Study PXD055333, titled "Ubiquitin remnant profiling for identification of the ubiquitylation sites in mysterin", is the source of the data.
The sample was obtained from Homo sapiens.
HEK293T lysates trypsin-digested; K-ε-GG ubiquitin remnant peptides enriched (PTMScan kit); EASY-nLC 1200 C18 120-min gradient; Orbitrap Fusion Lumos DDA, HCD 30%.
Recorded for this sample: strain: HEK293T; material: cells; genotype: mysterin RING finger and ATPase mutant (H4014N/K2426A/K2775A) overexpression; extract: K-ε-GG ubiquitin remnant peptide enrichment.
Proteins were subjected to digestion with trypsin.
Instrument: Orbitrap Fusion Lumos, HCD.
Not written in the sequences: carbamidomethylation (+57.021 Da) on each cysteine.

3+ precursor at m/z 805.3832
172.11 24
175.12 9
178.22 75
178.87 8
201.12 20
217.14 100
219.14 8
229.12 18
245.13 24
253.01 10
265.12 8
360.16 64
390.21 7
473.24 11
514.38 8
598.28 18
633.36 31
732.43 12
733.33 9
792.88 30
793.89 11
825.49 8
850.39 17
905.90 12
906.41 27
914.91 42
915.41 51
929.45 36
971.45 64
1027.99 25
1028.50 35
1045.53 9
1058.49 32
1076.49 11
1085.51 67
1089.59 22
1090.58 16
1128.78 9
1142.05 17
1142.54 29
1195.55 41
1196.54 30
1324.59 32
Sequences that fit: {"MLDLLEDFLEHEGYK[GG]YER": 0.99}
PTMs: a diglycine remnant of ubiquitin on K15
Elemental formula: C108H160N26O35S
Monoisotopic mass: 2413.1260 Da
Error: +0.7 ppm
Matched intensity: 62%
Bond coverage: 12 of 17
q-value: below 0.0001
Source protein: Chromodomain-helicase-DNA-binding protein 4 (CHD4, Q14839)
Protein positions: 1078-1095
Taxon: Homo sapiens
Neutral mass: 2413.128 Da
Order taken from the database: F8-L9, G13-E17
Peak annotations:
a2 217.14
y16 2+ 1085.51
b3 360.16
y14 2+ 971.45
y13 2+ 13C 915.41
y13 2+ 914.91
y8 1195.55
y6 929.45
y9 1324.59
y7 1058.49
y11 2+ 792.88
b2 245.13
internal-LD-CO 201.12
internal-LD 229.12
y8 2+ 598.28
y17 2+ 1142.05
y12 2+ 850.39
y13-H2O 2+ 905.90
b4 473.24
y1 175.12